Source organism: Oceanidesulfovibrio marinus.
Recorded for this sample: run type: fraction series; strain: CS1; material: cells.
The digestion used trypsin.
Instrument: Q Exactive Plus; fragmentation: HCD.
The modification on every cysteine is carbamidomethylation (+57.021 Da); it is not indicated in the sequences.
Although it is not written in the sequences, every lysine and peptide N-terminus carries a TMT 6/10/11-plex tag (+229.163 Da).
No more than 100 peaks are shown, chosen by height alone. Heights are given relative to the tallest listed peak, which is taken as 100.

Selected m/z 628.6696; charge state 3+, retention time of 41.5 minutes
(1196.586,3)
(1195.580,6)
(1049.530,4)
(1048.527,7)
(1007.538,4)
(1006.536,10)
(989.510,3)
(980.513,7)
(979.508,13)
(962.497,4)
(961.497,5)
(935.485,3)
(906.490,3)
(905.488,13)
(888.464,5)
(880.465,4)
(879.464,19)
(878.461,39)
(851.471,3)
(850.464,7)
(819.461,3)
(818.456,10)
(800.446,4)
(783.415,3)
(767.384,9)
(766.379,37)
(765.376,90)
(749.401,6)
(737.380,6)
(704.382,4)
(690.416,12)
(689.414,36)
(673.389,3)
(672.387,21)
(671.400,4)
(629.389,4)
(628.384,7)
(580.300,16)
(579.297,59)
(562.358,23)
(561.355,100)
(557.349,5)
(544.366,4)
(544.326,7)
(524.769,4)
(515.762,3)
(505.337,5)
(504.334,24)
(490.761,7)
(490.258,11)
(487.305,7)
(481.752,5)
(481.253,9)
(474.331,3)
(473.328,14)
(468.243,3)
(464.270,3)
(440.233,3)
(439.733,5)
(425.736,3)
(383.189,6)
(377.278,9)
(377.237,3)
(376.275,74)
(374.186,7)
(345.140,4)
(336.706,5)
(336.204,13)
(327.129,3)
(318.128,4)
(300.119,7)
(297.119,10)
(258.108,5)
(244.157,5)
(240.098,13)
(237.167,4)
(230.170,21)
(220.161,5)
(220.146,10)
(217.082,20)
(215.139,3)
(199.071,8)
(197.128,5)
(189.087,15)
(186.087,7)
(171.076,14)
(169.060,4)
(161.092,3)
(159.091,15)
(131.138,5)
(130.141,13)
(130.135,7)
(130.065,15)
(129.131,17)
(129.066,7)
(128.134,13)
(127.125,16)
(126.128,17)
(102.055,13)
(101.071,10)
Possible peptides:
1) FSDWITSEQGQK | 0.99
Modifications: only the fixed ones
Elemental formula: C79[13C]8H132N18[15N]2O26
Calculated mass: 1882.9831 Da
Precursor mass error: +2.1 ppm
Intensity explained: 84%
Bonds covered: 11 of 11
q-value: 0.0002
Organism: Oceanidesulfovibrio marinus
Observed mass: 1882.987 Da
Marked peaks: {"376.275": "y1", "504.334": "y2", "561.355": "y3", "689.414": "y4", "818.456": "y5", "905.488": "y6", "1006.536": "y7", "377.237": "b1", "464.270": "b2", "579.297": "b3", "765.376": "b4", "878.461": "b5", "979.508": "b6", "1195.580": "b8", "487.305": "y2-NH3", "244.157": "y2-NH3^2", "544.326": "y3-NH3", "671.400": "y4-H2O", "672.387": "y4-NH3", "800.446": "y5-H2O", "888.464": "y6-NH3", "989.510": "y7-NH3", "961.497": "b6-H2O", "1048.527": "b7-H2O", "737.380": "a4", "850.464": "a5", "161.092": "int. TS-CO", "171.076": "int. TS-H2O", "186.087": "int. QG", "189.087": "int. TS", "197.128": "int. IT-H2O", "199.071": "int. SE-H2O", "215.139": "int. IT", "217.082": "int. SE", "240.098": "int. EQ-H2O", "258.108": "int. EQ", "300.119": "int. TSE-H2O", "318.128": "int. TSE", "327.129": "int. SEQ-H2O", "345.140": "int. SEQ", "101.071": "imm(Q)", "102.055": "imm(E)", "159.091": "imm(W)", "230.170": "whole tag", "126.128": "reporter ion", "127.125": "reporter ion", "128.134": "reporter ion", "129.131": "reporter ion", "130.135": "reporter ion", "130.141": "reporter ion", "131.138": "reporter ion", "377.278": "y1 isotope", "505.337": "y2 isotope", "562.358": "y3 isotope", "580.300": "b3 isotope", "673.389": "y4-NH3 isotope", "690.416": "y4 isotope", "766.379": "b4 isotope", "767.384": "b4 2nd isotope", "819.461": "y5 isotope", "851.471": "a5 isotope", "879.464": "b5 isotope", "880.465": "b5 2nd isotope", "906.490": "y6 isotope", "962.497": "b6-H2O isotope", "980.513": "b6 isotope", "1007.538": "y7 isotope", "1049.530": "b7-H2O isotope", "1196.586": "b8 isotope"}